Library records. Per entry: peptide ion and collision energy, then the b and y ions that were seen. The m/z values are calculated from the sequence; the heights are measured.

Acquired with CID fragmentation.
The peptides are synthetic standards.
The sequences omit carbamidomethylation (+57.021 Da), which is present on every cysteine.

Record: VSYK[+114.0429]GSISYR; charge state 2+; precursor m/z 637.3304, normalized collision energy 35
338.182 7 <y2>; 425.214 30 <y3>
462.749 16 <y7²⁺>; 538.298 8 <y4>
544.280 100 <y8²⁺>; 550.275 2 <b9²⁺>
587.796 30 <y9²⁺>; 592.309 33 <b4>
625.330 10 <y5>; 649.330 3 <b5>
682.352 79 <y6>; 736.362 4 <b6>
849.446 14 <b7>; 924.490 19 <y7>
936.479 4 <b8>; 1087.553 5 <y8>
1099.542 4 <b9>

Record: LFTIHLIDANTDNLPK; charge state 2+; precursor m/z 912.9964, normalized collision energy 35
357.250 2 <y3>; 362.207 7 <b3>
471.293 16 <y4>; 475.292 3 <b4>
477.276 2 <b8²⁺>; 550.783 2 <y10²⁺>
569.816 2 <b10²⁺>; 586.320 5 <y5>
612.350 27 <b5>; 675.854 42 <y12²⁺>
687.367 8 <y6>; 725.434 54 <b6>
732.396 19 <y13²⁺>; 734.875 2 <b13²⁺>
782.920 24 <y14²⁺>; 791.417 5 <b14²⁺>
801.410 17 <y7>; 838.519 39 <b7>
839.944 13 <b15²⁺>; 856.454 7 <y15²⁺>
872.447 62 <y8>; 953.545 41 <b8>
987.474 73 <y9>; 1024.583 13 <b9>
1100.558 100 <y10>; 1138.625 7 <b10>
1213.642 66 <y11>; 1239.673 3 <b11>
1350.701 50 <y12>; 1354.700 19 <b12>
1463.785 4 <y13>; 1468.743 8 <b13>
1564.833 7 <y14>; 1581.827 44 <b14>

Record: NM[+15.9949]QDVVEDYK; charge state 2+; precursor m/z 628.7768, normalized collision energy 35
262.086 14 <b2>; 390.144 35 <b3>
425.203 1 <y3>; 434.208 2 <y7²⁺>
498.238 27 <y8²⁺>; 505.171 2 <b4>
554.246 7 <y4>; 571.755 40 <y9²⁺>
604.240 5 <b5>; 703.308 24 <b6>
867.409 47 <y7>; 995.468 100 <y8>
1142.503 7 <y9>